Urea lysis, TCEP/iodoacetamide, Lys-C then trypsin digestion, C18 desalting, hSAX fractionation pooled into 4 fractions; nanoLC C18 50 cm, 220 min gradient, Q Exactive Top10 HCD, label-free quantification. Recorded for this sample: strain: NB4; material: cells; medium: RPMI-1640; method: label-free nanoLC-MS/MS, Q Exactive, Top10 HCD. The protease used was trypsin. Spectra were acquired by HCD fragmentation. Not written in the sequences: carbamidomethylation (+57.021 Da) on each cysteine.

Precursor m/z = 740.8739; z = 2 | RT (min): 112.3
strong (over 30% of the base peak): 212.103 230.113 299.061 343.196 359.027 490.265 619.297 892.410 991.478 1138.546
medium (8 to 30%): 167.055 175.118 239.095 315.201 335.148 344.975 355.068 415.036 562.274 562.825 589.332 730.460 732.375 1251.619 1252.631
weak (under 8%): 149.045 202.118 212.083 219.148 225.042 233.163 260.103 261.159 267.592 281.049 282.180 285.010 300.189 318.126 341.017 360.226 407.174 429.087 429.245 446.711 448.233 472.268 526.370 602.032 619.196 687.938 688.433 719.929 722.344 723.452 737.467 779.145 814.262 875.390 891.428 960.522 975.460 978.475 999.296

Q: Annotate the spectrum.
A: 175.118 y1 +R, 335.148 y2 +C, 448.233 y3 +I, 562.274 y4 +N, 619.297 y5 +G, 732.375 y6 +L, 892.410 y7 +C, 446.711 y7^2, 991.478 y8 +V, 1138.546 y9 +F, 1251.619 y10 +L, 230.113 b2 +(carb)-SV, 343.196 b3 +L, 490.265 b4 +F, 589.332 b5 +V, 318.126 y2-17, 875.390 y7-17, 212.103 b2-18, 202.118 a2, 315.201 a3, 233.163 internal-LF-28, 261.159 internal-LF, 360.226 internal-VLF, 407.174 internal-FVC, 1252.631 y10 13C

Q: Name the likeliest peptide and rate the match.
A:
  (carb)-SVLFVCLGNICR 99%

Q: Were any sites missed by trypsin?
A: The peptide contains none.

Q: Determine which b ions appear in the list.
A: b2, b3, b4 and b5.